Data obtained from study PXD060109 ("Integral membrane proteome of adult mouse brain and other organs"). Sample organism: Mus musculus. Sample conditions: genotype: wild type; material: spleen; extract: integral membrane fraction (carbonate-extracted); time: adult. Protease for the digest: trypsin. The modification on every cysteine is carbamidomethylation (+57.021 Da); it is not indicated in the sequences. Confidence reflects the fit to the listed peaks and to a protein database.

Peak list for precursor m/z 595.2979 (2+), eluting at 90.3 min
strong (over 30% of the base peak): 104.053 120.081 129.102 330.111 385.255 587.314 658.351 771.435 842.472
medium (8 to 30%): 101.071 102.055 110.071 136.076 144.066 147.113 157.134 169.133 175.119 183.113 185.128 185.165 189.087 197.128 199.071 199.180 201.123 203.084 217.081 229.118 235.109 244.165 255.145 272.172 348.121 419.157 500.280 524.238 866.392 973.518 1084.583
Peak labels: 175.119 y1 +R; 272.172 y2 +P; 385.255 y3 +L; 500.280 y4 +D; 587.314 y5 +S; 658.351 y6 +A; 771.435 y7 +L; 842.472 y8 +A; 973.518 y9 +M; 217.081 b2 +DT; 348.121 b3 +M; 419.157 b4 +A; 255.145 y2-NH3; 199.071 b2-H2O; 330.111 b3-H2O; 189.087 a2; 157.134 int AL-CO; 185.128 int AL; 201.123 int DL-CO; 203.084 int MA; 229.118 int DL; 104.053 immonium M
Match: DTMALASDLPR
Confidence: 0.99
Molecular formula: C49H84N14O18S; Calculated monoisotopic mass: 1188.5809 Da; Bonds covered: 9 of 10; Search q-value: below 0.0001; Protein's organism: Mus musculus; Residues the ladder does not order: D1-T2